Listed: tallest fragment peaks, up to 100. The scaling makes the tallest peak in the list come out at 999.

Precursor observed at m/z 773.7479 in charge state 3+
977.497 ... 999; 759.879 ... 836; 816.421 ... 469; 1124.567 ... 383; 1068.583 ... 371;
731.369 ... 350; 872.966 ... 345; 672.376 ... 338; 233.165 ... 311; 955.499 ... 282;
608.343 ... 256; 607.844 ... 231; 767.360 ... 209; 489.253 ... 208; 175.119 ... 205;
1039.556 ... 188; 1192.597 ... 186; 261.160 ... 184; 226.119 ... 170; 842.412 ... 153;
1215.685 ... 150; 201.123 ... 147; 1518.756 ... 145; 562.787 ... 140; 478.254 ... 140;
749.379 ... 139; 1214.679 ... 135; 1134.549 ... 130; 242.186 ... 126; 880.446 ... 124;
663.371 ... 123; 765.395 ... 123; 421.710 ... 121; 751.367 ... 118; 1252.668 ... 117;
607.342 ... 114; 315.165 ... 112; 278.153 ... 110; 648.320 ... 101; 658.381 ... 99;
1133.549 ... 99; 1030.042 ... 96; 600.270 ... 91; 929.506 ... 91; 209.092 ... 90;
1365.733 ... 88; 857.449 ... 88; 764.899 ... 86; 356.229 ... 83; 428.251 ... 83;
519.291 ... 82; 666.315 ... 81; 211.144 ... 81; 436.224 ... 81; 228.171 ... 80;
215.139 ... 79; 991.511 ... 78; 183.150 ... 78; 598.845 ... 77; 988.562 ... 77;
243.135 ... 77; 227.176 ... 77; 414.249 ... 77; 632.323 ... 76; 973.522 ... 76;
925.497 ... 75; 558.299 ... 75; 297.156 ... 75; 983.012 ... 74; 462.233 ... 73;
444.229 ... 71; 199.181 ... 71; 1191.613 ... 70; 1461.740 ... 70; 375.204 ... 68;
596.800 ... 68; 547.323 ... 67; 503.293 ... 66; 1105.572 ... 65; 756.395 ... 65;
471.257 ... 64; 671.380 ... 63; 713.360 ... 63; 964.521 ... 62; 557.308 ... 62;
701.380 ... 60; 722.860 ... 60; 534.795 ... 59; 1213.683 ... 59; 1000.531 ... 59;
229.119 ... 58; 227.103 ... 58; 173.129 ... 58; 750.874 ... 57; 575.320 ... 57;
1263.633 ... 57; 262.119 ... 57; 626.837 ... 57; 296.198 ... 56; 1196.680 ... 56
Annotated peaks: 175.119 = y1; 233.165 = a2; 261.160 = b2; 297.156 = int NSL-H2O; 315.165 = int NSL; 375.204 = b3; 428.251 = int NSLL; 444.229 = b4-H2O; 462.233 = b4; 519.291 = y5; 547.323 = a5; 557.308 = b5-H2O; 558.299 = b5-NH3; 575.320 = b5; 596.800 = y11++; 632.323 = y12++; 671.380 = b6-NH3; 722.860 = y14-NH3++; 731.369 = y14++; 749.379 = y7; 750.874 = y15-H2O++; 751.367 = y15-NH3++; 759.879 = y15++; 816.421 = y16++; 872.966 = y17++; 964.521 = y19-NH3++; 991.511 = y9; 1030.042 = y20++; 1105.572 = y10; 1192.597 = y11; 1196.680 = b12-H2O; 1214.679 = b12; 1215.685 = b12 isotope; 1263.633 = y12; 1461.740 = y14; 1518.756 = y15
Assignment: LFNSLLLGPTASNNKTEGSSLR
Confidence: 0.99
Elemental formula: C100H167N29O34 | Theoretical neutral mass: 2318.2230 Da | Precursor mass error: -0.5 ppm | Matched intensity: 39% | Backbone bonds with an ion: 14 of 21 | Protein's organism: Homo sapiens | Order taken from the database: L1-F2, P9-T10, N14-K15, T16-E17, G18-L21

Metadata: Organisms in this study: Homo sapiens and Mus musculus. Digestion protease: trypsin. The instrument used was Q Exactive.